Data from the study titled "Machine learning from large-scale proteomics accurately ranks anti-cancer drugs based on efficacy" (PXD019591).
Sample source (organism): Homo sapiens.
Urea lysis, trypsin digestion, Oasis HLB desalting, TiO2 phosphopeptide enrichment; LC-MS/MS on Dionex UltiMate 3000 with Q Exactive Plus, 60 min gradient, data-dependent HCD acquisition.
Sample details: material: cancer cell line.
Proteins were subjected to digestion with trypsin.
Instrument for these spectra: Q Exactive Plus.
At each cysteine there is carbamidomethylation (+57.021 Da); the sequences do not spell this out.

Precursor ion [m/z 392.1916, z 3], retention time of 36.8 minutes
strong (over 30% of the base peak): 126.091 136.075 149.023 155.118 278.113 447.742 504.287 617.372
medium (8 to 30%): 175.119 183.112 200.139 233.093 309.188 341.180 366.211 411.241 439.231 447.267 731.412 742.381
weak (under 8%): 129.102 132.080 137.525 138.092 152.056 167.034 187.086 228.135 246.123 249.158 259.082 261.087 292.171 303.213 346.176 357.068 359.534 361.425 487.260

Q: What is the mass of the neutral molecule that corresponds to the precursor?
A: It comes to 1173.553 Da, via (m/z − 1.00728) × 3.

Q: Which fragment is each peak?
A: 175.119 = y1+ | 303.213 = y2+ | 447.267 = y4+ | 504.287 = y5+ | 617.372 = y6+ | 309.188 = y6++ | 731.412 = y7+ | 366.211 = y7++ | 447.742 = y8++ | 487.260 = y5-NH3+ | 439.231 = y8-NH3++ | 183.112 = b2-H3PO4+ | 346.176 = b3-H3PO4+ | 359.534 = p-H3PO4+++ | 200.139 = internal-NL-CO | 228.135 = internal-NL | 278.113 = internal-YN | 136.075 = Imm-Y

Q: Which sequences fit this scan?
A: S(+79.97)LYNLGGSKR
How sure: 99%
Could also be: none close